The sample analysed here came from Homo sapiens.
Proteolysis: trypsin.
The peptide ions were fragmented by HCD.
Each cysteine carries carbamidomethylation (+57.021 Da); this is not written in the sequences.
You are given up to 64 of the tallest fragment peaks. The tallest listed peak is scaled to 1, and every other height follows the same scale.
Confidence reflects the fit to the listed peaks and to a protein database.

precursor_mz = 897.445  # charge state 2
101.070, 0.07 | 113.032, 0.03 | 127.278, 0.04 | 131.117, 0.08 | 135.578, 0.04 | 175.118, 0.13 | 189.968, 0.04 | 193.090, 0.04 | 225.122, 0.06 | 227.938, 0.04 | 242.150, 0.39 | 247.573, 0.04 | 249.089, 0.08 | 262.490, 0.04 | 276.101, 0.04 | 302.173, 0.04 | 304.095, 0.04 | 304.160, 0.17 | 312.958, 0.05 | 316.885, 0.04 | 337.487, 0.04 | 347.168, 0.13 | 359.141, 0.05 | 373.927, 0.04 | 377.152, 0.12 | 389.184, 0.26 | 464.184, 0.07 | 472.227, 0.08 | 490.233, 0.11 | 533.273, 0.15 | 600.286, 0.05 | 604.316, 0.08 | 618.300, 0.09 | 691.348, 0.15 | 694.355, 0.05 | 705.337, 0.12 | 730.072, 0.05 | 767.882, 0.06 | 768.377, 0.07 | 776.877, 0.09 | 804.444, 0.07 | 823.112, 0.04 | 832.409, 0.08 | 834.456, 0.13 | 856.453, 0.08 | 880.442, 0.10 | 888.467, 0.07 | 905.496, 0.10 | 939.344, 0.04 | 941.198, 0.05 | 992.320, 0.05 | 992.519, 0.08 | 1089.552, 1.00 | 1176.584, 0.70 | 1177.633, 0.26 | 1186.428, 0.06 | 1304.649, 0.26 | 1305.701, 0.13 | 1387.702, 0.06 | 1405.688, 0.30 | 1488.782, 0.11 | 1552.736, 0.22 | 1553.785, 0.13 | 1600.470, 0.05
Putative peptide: IQM[Oxidation]TQSPSTLSASVGDR (0.90)
Modifications: oxidation on M3
Bond coverage: 11 of 16
Ions assigned:
1089.55,y11
1176.58,y12
242.15,b2
1405.69,y14
1304.65,y13
389.18,b3
1552.74,y15
691.35,y7
533.27,y5
347.17,y3
175.12,y1
377.15,internal-QM[Oxidation]T
705.34,b6
490.23,b4
776.88,y15++
618.30,b5
472.23,b4-H2O
992.52,y10
249.09,internal-M[Oxidation]T
604.32,y6
464.18,internal-M[Oxidation]TQS
101.07,imm(Q)
225.12,b2-NH3
1387.70,y14-H2O
600.29,b5-H2O
694.36,y14-H2O++
359.14,internal-QM[Oxidation]T-H2O
276.10,internal-QM[Oxidation]
302.17,internal-STL